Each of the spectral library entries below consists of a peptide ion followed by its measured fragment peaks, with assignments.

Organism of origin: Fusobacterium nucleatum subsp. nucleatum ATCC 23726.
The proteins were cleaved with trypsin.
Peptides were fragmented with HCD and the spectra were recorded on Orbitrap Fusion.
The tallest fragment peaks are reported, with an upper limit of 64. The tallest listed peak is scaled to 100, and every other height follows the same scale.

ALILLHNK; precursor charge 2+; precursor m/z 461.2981
110.071  37 "H immonium"
120.081  4
129.102  27 "y1-H2O"
130.086  10 "y1-NH3"
136.076  5
147.113  17 "y1"
157.134  100 "a2"
158.093  3
166.061  4
173.129  6
173.449  3
175.119  14
183.149  7
185.129  47 "b2"
197.129  5
199.181  32 "LI-CO internal"
201.124  10
207.088  3
209.092  5
218.150  4
221.129  3
223.156  6 "LH-CO internal"
226.119  10
227.176  15 "LI internal"
234.124  6
243.145  4 "y2-H2O"
244.130  8 "y2-NH3"
251.151  22 "LH internal"
252.109  29 "HN internal"
253.093  11
253.191  4
258.145  3
260.197  9
261.156  41 "y2"
270.120  8
288.203  4
292.137  4
298.213  13 "b3"
338.183  5
340.259  3 "LIL internal"
346.224  5
363.178  5
364.235  25 "LLH internal"
365.193  8 "LHN internal"
380.204  7 "y3-H2O"
381.188  12 "y3-NH3"
398.215  58 "y3"
443.225  3
449.324  8
466.277  6
476.261  3
477.319  7 "ILLH internal"
478.277  7 "LLHN internal"
494.274  4 "y4-NH3"
511.299  35 "y4"
519.315  6
519.815  10
583.864  3
591.362  5
595.311  4
607.356  4 "y5-NH3"
624.383  36 "y5"
737.467  18 "y6"
810.459  4
Est. probability: 0.99

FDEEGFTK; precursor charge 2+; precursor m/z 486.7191
101.071  3
110.071  2
120.081  100 "F immonium"
129.102  25 "y1-H2O"
130.065  9
130.086  12 "y1-NH3"
132.081  6
136.076  11
143.118  5
147.113  28 "y1"
157.134  3
158.093  4
159.092  18
169.134  3
170.060  6
171.113  4
173.129  30
173.454  3
175.119  9
177.103  3
191.118  4
197.129  5
200.140  5
201.124  10
215.140  11
217.083  3
217.098  12
226.156  13
227.103  4
228.135  6
230.150  5 "y2-H2O"
235.108  12 "a2"
241.083  3
243.134  3
244.166  92
245.078  7
248.161  17 "y2"
258.146  3
260.198  9
262.140  6
263.103  8 "b2"
272.161  5
306.146  2 "GFT internal"
395.230  4 "y3"
417.178  3
425.204  7
431.142  4 "DEEG internal"
452.252  12 "y4"
468.283  8
483.258  4
500.285  8
563.284  3 "y5-H2O"
581.295  6 "y5"
599.354  4
671.336  2
683.346  3
692.327  5 "y6-H2O"
698.423  3
699.425  3
710.338  8 "y6"
769.460  8
770.462  13
825.366  12 "y7"
857.402  3
Est. probability: 0.99

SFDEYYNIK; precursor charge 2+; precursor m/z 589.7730
120.081  19 "F immonium"
129.102  61 "y1-H2O"
130.087  8 "y1-NH3"
136.076  12 "Y immonium"
141.102  4
147.113  10 "y1"
162.092  7
169.098  5
175.108  3
187.108  10
197.165  5
207.113  100 "a2"
215.103  5
217.134  7
223.108  3
224.176  4
235.108  22 "b2"
242.187  4 "y2-H2O"
245.078  4
245.129  4
248.161  7
262.141  5
263.103  10
278.114  4
282.146  4
299.140  3
350.136  32 "b3"
357.215  3 "y3-NH3"
360.157  19
367.235  3
374.241  4 "y3"
395.230  4
408.141  5 "DEY internal"
411.225  4
413.204  3
441.178  3 "YYN internal"
467.724  3
468.226  5
495.225  4
496.229  5
510.258  8
523.221  6
524.224  6
528.268  8
537.305  4 "y4"
559.311  10
574.289  4
575.292  5
638.353  3
639.356  4
656.364  39
657.367  42
659.293  4
687.288  3
690.320  4
700.369  3 "y5"
727.401  8
728.404  13
837.388  5
838.391  5
934.441  10
935.444  16
942.500  5
944.438  5 "y7"
Est. probability: 0.99